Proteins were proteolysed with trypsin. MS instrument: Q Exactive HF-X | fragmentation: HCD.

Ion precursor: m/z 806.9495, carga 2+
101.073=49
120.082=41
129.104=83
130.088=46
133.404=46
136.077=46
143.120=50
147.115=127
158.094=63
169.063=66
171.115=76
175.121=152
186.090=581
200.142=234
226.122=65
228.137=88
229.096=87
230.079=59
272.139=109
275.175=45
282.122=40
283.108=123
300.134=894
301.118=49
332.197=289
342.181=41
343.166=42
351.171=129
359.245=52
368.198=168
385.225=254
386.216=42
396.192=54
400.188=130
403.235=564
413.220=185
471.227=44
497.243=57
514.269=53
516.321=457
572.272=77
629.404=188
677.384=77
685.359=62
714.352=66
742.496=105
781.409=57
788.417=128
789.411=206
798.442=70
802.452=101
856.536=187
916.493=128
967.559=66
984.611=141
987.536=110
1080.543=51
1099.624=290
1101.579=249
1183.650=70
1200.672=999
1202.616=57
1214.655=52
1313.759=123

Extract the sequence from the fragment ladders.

A neutral mass of 1611.884 Da follows from the precursor at m/z 806.9495 with charge 2+.

y ladder, starting at 19.018 for water plus a proton, read from the C-terminus:
y1 147.115: +128.097 = K
y2 275.175: +128.060 = Q
y3 332.197: +57.022 = G
y4 403.235: +71.038 = A
y5 516.321: +113.086 = L/I
y6 629.404: +113.083 = L/I
y7 742.496: +113.092 = L/I
y8 856.536: +114.040 = N
y10 1099.624: +243.088 = maybe D + Q, or E + N, or G + W; order not shown
y11 1200.672: +101.048 = T
y12 1313.759: +113.087 = L/I
Intact peptide (MH+) less the final y ion: 299.13 = an unassigned stretch

Stepping through the b ions from the N-terminus, beginning from a proton (1.007):
b2 186.090: +185.083 = maybe A + N, or G + Q; order not shown
b3 300.134: +114.044 = N
b4 413.220: +113.086 = L/I
b5 514.269: +101.049 = T

Sequence with mass gaps: (185.083 Da)NLT(243.088 Da)NLLLAGQK. Each L may be isoleucine.

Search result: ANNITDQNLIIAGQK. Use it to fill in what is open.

AN accounts for the 185.083 gap (calc. 185.080).
DQ accounts for the 243.088 gap (calc. 243.086).
Its calculated mass is 1611.858 Da, and the precursor gives 1611.884.

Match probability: 0.99
Matched peaks:
  101.073 imm(Q)
  129.104 y_1-H2O
  130.088 y_1-NH3
  147.115 y_1
  158.094 a_2
  169.063 b_2-NH3
  186.090 b_2
  200.142 int(NI-CO)
  228.137 int(NI)
  229.096 int(NN)
  272.139 a_3
  275.175 y_2
  282.122 b_3-H2O
  283.108 b_3-NH3
  300.134 b_3
  332.197 y_3
  342.181 int(NNI)
  385.225 y_4-H2O
  396.192 b_4-NH3
  403.235 y_4
  413.220 b_4
  471.227 int(DQNL)
  497.243 b_5-NH3
  514.269 b_5
  516.321 y_5
  629.404 y_6
  742.496 y_7
  856.536 y_8
  1080.543 b_10-NH3
  1099.624 y_10
  1183.650 y_11-NH3
  1200.672 y_11
  1313.759 y_12